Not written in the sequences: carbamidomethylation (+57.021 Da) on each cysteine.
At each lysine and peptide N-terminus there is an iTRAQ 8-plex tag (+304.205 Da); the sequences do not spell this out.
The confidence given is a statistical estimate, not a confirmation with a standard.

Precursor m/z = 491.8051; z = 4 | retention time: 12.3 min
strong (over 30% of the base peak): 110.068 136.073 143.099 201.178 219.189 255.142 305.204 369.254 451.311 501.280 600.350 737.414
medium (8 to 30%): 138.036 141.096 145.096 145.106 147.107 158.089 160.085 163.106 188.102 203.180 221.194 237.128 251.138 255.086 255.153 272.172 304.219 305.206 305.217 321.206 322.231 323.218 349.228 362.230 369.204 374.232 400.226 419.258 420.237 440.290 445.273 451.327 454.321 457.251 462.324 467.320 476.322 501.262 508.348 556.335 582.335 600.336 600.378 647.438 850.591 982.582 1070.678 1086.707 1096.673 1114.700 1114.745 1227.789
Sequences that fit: {"KLTYLHVTQPR": "99%"}
Mods: only the fixed ones | Molecular formula: C76[13C]14H150N24[15N]2O22 | Calculated monoisotopic mass: 1963.1828 Da | Precursor error: +4.3 ppm | Neutral mass: 1963.191 Da | Residues the ladder does not order: P10-R11
Fragment ions:
ion	m/z
imm H	110.068
imm Y	136.073
y1-NH3	158.089
y4++	251.138
y2-NH3	255.142
y2	272.172
y6++	369.204
b1++	369.254
y3	400.226
b3-H2O++	467.320
b3++	476.322
y4	501.280
y5-H2O	582.335
y5	600.350
y6	737.414
b2	850.591
a4	1086.707
b4-H2O	1096.673
b4	1114.700
b5	1227.789

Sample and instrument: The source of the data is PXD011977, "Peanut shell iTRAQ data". The sample was sourced from Arachis hypogaea. Experimental condition: run type: fraction series; material: shell; extract: high-pH reversed-phase peptide fraction; itraq channels: mixed treatment conditions. Digestion of the proteins employed trypsin. Spectra from TripleTOF 5600.